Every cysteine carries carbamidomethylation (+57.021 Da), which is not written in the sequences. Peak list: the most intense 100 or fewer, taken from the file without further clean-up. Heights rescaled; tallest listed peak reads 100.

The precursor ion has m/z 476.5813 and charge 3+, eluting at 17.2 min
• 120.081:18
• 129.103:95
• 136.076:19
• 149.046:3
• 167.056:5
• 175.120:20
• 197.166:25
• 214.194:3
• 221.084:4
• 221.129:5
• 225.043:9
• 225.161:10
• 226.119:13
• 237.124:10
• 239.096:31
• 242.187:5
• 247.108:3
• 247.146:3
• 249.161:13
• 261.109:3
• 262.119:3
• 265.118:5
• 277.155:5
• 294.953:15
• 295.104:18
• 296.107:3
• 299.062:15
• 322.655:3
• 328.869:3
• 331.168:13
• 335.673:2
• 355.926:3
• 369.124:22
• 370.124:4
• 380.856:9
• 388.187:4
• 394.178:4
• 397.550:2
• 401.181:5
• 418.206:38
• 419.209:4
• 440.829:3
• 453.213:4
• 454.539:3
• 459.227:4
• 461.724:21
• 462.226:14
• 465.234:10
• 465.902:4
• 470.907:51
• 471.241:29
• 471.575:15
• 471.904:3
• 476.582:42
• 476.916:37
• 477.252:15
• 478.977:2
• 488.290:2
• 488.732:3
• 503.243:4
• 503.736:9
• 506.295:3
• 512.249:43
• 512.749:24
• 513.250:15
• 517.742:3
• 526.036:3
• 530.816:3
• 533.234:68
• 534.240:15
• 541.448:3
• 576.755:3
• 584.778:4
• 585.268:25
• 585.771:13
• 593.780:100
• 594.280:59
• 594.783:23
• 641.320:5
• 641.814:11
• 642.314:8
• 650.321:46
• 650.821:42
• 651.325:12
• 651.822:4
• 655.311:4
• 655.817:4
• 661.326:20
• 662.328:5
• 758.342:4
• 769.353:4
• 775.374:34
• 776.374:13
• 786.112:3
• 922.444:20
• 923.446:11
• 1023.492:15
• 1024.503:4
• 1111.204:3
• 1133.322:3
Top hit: KIYTFNKDQDR
Confidence in the match: confident
Mods: none
Calculated monoisotopic mass: 1426.7205 Da
Precursor mass error: +1.1 ppm
Stretches of unproven order: Q9-D10
Annotation:
175.12	y1
418.21	y3
533.23	y4
661.33	y5
331.17	y5²⁺
775.37	y6
388.19	y6²⁺
922.44	y7
461.72	y7²⁺
1023.49	y8
512.25	y8²⁺
593.78	y9²⁺
650.32	y10²⁺
242.19	b2
506.30	b4
401.18	y3-NH3
322.66	y5-NH3²⁺
758.34	y6-NH3
453.21	y7-NH3²⁺
503.24	y8-H2O²⁺
503.74	y8-NH3²⁺
584.78	y9-H2O²⁺
585.27	y9-NH3²⁺
641.32	y10-H2O²⁺
641.81	y10-NH3²⁺
225.16	b2-NH3
488.29	b4-H2O
214.19	a2
470.91	precursor-NH3³⁺
476.58	precursor³⁺
237.12	internal YT-CO
247.11	internal YT-H2O
249.16	internal IY-CO
262.12	internal FN
265.12	internal YT
277.16	internal IY
120.08	immonium F
136.08	immonium Y
419.21	y3 M+1
462.23	y7²⁺ M+1
471.24	precursor-NH3³⁺ M+1
471.58	precursor-NH3³⁺ M+2
476.92	precursor³⁺ M+1
477.25	precursor³⁺ M+2
512.75	y8²⁺ M+1
513.25	y8²⁺ M+2
534.24	y4 M+1
585.77	y9-NH3²⁺ M+1
594.28	y9²⁺ M+1
594.78	y9²⁺ M+2
642.31	y10-NH3²⁺ M+1
650.82	y10²⁺ M+1
651.33	y10²⁺ M+2
651.82	y10²⁺ M+3
662.33	y5 M+1
776.37	y6 M+1
923.45	y7 M+1
1024.50	y8 M+1

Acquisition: The sample is from Homo sapiens. Peptides were fragmented with HCD.